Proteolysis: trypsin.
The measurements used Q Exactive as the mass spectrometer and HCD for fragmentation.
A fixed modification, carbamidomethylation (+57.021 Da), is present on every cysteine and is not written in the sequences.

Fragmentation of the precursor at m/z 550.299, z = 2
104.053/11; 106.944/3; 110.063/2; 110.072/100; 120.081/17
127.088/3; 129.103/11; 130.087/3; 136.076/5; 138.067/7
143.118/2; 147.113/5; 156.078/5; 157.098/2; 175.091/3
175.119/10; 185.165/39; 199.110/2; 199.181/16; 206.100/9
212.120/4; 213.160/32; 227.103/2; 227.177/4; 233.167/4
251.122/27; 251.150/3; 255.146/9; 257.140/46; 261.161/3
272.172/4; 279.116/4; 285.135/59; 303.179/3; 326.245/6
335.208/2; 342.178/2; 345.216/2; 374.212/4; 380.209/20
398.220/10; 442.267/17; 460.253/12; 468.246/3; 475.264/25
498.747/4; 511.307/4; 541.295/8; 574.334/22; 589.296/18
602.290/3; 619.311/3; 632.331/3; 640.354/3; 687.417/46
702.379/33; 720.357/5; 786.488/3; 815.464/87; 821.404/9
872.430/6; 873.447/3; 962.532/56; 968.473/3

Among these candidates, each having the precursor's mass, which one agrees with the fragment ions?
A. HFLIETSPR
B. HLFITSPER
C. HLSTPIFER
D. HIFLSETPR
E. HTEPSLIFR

(A)
For the b and y ions, the match counts are 10 for A, 7 for B, 3 for C, 8 for D and 2 for E.

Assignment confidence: 99%
Identified fragments: y1 = 175.119, y2 = 272.172, y4 = 460.253, y5 = 589.296, y6 = 702.379, y7 = 815.464, y8 = 962.532, b2 = 285.135, b3 = 398.220, b4 = 511.307, y2-NH3 = 255.146, y3-NH3 = 342.178, b3-H2O = 380.209, a2 = 257.140, p-H2O^2 = 541.295, internal-LI-CO = 199.181, internal-LI = 227.177, internal-FL-CO = 233.167, internal-FL = 261.161, H immonium = 110.072, F immonium = 120.081